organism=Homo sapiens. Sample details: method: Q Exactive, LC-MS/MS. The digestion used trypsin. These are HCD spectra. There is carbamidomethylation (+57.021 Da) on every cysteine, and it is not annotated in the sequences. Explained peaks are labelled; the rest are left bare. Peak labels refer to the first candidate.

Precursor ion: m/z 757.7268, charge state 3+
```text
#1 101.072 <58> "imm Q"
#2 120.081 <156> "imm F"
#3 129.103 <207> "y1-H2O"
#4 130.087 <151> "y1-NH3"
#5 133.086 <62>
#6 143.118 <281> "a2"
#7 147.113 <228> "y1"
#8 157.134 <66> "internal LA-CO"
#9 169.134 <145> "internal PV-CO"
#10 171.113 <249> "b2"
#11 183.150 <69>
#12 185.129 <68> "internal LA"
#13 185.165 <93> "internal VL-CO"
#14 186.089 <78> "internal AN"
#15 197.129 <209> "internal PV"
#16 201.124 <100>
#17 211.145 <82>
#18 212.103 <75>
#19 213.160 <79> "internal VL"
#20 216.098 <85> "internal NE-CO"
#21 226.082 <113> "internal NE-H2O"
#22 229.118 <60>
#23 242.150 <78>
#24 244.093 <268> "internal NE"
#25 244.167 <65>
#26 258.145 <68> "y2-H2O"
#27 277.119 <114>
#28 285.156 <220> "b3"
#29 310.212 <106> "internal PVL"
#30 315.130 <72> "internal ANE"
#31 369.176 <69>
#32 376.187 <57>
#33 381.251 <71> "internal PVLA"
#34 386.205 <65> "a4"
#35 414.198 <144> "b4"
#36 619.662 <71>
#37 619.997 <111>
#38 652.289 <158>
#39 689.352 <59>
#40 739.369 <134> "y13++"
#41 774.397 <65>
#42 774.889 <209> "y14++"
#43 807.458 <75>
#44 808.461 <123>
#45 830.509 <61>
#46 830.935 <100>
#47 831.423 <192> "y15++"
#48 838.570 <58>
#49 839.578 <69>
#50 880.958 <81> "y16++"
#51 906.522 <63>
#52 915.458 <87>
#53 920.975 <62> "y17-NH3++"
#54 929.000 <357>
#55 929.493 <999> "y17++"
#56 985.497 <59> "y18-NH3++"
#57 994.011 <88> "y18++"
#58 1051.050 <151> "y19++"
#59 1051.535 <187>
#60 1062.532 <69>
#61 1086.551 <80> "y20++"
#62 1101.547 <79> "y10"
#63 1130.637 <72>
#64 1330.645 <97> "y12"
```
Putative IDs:
  VANEPVLAFTQGSPERDALQ(deam)K: high
Explained intensity: 68% | Cleavages seen: 11 of 20 | Protein match: Delta-1-pyrroline-5-carboxylate dehydrogenase, mitochondrial (ALDH4A1, P30038) | Position in protein: 32-52 | Neutral mass: 2270.159 Da | Order taken from the database: T10-Q11, G12-Q20